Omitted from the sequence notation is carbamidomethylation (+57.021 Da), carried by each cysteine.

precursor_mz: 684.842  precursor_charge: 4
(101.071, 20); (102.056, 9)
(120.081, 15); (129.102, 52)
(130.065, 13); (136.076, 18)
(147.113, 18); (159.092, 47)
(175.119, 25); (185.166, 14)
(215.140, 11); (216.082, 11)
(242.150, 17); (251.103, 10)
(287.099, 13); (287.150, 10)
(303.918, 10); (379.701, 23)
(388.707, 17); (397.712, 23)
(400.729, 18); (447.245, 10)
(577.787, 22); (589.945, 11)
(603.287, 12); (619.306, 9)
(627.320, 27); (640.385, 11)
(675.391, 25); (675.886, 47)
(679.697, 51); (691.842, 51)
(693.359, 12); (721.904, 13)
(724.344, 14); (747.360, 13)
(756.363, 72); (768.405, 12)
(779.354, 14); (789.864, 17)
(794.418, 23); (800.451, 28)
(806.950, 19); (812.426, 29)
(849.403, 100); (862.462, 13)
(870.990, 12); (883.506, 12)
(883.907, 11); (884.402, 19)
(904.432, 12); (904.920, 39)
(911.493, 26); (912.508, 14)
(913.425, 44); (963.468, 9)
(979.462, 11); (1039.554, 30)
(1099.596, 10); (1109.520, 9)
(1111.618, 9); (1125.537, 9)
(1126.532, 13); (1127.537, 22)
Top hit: EIRPNTTVQWEEVCRPWVSGHR, probability 90%
Mods: only the fixed ones; Monoisotopic mass: 2735.3351 Da; Residues the ladder does not order: E1-T7, C14-H21
Ions assigned: y1+ at 175.119; y9++ at 577.787; y10++ at 627.320; y11++ at 691.842; y12++ at 756.363; y13++ at 849.403; y14++ at 913.425; b7+ at 812.426; b8+ at 911.493; b9+ at 1039.554; y12-H2O++ at 747.360; y14-H2O++ at 904.432; y14-NH3++ at 904.920; b7-H2O+ at 794.418; b7-H2O++ at 397.712; b8-H2O++ at 447.245; a1+ at 102.056; a2+ at 215.140; a8+ at 883.506; immonium Q at 101.071; immonium W at 159.092

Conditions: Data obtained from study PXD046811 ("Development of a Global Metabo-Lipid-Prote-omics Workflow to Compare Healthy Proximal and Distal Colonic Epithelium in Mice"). Source organism: Mus musculus. The sample: genotype: wild type; health: healthy. The proteins had been digested by trypsin. The instrument in this experiment was Q Exactive HF-X; ions were fragmented by HCD.